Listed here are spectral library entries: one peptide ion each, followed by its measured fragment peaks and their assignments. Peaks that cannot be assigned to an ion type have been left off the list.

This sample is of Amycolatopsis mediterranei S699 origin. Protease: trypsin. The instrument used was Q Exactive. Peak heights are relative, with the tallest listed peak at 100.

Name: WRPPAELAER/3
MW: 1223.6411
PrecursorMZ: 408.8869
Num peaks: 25
86.097 100 imm L/I
102.055 33 imm E
158.093 9 y1-17
159.091 18 imm W
175.119 62 y1
269.150 9 b4(2+)
296.156 13 b5-17(2+)
304.161 23 y2
326.159 31 b2-17
343.188 36 b2
375.197 95 y3
440.239 26 b3
441.736 11 y8(2+)
488.282 72 y4
510.782 10 y9-18(2+)
511.277 9 y9-17(2+)
519.788 41 y9(2+)
580.337 16 a5
599.313 15 y5-18
608.330 34 b5
617.323 39 y5
688.358 18 y6
709.374 16 a6
737.371 51 b6
785.414 13 y7
Estimated confidence: 99%

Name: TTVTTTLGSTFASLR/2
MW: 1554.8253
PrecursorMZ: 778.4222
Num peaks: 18
175.105 5 a2
175.120 8 y1
185.092 30 b2-18
201.124 5 int(TV)
203.102 25 b2
284.159 32 b3-18
385.206 9 b4-18
403.217 6 b4
446.269 7 y4
486.258 5 b5-18
593.335 6 y5
694.388 6 y6
781.417 18 y7
838.440 100 y8
951.526 47 y9
1052.574 42 y10
1153.639 33 y11
1254.677 34 y12
Estimated confidence: 99%

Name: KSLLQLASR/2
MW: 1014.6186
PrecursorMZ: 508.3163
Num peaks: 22
84.045 4 imm Q-17
84.081 100 imm K-17
86.097 39 imm L/I
101.108 9 a1
158.092 8 y1-17
173.128 4 int(SL-28)
175.118 12 y1
198.123 3 b2-18
199.107 4 b2-17
201.123 5 int(SL)
216.133 4 b2
262.150 4 y2
333.187 9 y3
446.273 11 y4
499.310 8 prec-18(2+)
499.808 10 prec-18(2+) iso1
557.304 4 y5-17
574.330 27 y5
687.412 32 y6
800.498 26 y7
869.513 5 y8-18
887.529 57 y8
Estimated confidence: 99%